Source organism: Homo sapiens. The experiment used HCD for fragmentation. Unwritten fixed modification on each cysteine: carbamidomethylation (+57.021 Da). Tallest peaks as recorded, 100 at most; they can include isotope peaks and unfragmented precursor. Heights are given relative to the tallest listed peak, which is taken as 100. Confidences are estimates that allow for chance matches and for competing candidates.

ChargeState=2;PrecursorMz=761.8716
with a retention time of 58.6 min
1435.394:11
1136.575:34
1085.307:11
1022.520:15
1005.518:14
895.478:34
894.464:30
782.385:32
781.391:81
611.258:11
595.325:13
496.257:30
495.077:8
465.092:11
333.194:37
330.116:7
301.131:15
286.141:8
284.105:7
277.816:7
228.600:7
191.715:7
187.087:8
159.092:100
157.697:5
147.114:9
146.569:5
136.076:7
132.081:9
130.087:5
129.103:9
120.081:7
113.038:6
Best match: EAWNQLGEVYWK [high, 99%]
Calculated mass: 1521.7252 Da
Mass error: +2.2 ppm
Matched intensity: 60%
Bonds covered: 6 of 11
Marked peaks:
147.11	y1+
333.19	y2+
496.26	y3+
595.33	y4+
781.39	y6+
1136.58	y9+
129.10	y1-H2O+
130.09	y1-NH3+
611.26	b5-H2O+
286.14	internal GEV
301.13	internal WN
136.08	Y immonium
159.09	W immonium